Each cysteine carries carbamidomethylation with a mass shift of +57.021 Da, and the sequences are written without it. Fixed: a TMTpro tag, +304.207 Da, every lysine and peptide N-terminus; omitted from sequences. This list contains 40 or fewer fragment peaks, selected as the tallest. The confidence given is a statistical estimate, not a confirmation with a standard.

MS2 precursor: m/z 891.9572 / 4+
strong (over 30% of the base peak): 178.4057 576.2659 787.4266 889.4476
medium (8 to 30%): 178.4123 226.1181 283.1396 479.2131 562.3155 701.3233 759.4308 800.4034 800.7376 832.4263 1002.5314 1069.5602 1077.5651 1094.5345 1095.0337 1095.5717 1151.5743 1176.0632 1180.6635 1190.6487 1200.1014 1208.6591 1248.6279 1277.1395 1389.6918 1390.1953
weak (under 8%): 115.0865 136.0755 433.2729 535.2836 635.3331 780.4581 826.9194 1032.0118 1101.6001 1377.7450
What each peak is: {"b4": 787.4266, "y11": 889.4476, "b2": 562.3155, "y12": 1002.5314, "y30++ iso1": 1390.1953, "y26++": 1200.1014, "y24-NH3++ iso1": 1095.0337, "y27++": 1248.6279, "y28++": 1277.1395, "y25++": 1151.5743, "y24-NH3++": 1094.5345, "b7": 1069.5602, "y10": 832.4263, "a4": 759.4308, "y30++": 1389.6918, "internal-PQG": 283.1396, "b1": 433.2729, "imm Y": 136.0755, "y13": 1101.6001, "y15": 1377.7450, "y22++": 1032.0118}
Proposed sequence: QEPQPQGPPPAAGAVASYDYLVIGGGSGGLASAR and a sodium ion in place of a proton (+21.982 Da), position not fixed by the fragments - low
Observed mass: 3563.800 Da

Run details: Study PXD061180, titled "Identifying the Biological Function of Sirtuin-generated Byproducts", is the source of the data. The biological source of the sample is Homo sapiens. Sample conditions: strain: HCT116; material: cell lysate; extract: soluble fraction after 48-58 °C heat gradient; multiplexed treatments: water control, O-acetyl-ADP-ribose, ADP-ribose, nicotinamide, NAD, AMP (1 mM each). Digestion was done with trypsin. The instrument in this experiment was Orbitrap Fusion Lumos; ions were fragmented by HCD.